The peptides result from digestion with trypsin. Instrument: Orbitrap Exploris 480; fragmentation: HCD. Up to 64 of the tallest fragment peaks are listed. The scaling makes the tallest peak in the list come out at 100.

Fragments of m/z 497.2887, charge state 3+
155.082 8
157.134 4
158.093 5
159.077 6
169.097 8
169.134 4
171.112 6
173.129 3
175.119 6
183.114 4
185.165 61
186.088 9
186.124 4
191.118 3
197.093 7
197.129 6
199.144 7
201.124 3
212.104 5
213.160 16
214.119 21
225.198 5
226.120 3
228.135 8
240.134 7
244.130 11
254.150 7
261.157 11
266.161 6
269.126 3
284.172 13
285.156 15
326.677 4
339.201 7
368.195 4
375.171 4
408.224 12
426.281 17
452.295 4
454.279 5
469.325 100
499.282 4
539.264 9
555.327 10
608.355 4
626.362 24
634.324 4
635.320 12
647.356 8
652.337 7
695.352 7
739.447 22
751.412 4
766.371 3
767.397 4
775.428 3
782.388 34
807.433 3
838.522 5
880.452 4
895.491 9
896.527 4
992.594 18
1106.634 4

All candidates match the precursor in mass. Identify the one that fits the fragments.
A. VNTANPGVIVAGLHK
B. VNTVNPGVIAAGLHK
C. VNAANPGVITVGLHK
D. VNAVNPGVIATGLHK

VNAVNPGVIATGLHK, listed as D.

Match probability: 99%
Interpreted peaks: y6 626.36, y7 739.45, b2 214.12, y10 992.59, b3 285.16, y2 284.17, b7-17 635.32, y5 555.33, PGV internal 254.15, b7 652.34, b2-17 197.09, y2-18 266.16, y4 454.28, y8 838.52, b8 751.41, VNPG internal 368.20, y11 1106.63, a2 186.12, y6-18 608.36, NPG internal 269.13